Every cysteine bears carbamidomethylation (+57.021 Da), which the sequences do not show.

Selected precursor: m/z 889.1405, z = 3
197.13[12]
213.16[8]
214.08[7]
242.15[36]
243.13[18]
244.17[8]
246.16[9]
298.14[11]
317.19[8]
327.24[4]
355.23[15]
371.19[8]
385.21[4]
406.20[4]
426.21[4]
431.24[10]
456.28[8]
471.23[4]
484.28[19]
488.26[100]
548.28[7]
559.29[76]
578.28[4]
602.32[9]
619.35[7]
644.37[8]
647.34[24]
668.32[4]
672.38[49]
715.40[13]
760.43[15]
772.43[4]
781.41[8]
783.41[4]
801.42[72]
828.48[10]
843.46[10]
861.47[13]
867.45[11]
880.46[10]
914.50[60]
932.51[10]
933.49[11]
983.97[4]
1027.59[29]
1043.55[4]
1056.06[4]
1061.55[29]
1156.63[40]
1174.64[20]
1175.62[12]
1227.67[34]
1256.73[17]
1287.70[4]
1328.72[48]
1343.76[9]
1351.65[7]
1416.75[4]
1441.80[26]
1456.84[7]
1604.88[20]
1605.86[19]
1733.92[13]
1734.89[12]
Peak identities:
246.16 → y2
317.19 → y3
488.26 → y5
559.29 → y6
672.38 → y7
801.42 → y8
914.50 → y9
1027.59 → y10
1156.63 → y11
1227.67 → y12
1328.72 → y13
1441.80 → y14
1604.88 → y15
1733.92 → y16
867.45 → y16++
471.23 → y5-NH3
783.41 → y8-H2O
197.13 → int PV
213.16 → int VL
242.15 → int AAV
243.13 → int LE
355.23 → int AAVL
371.19 → int ELAG
406.20 → int LEY
Assignment: APVYM[+15.9949]AAVLEYLTAEILELAGNAAR
Certainty: secure
Calculated monoisotopic mass: 2664.3833 Da | Intensity explained: 64% | Bond coverage: 14 of 24 | Measured neutral mass: 2664.400 Da | Order not fixed by the main ion series: A1-L9, G21-N22, A24-R25

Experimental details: Source species: Homo sapiens. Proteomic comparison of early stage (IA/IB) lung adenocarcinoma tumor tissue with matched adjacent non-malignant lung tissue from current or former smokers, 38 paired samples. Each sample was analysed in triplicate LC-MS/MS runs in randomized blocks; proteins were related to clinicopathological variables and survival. Sample conditions: material: lung tissue; clinical group: adjacent non-malignant lung tissue; method: nanoLC-MS/MS, Q Exactive Plus, data-dependent, label-free. Note that fragmentation was by HCD.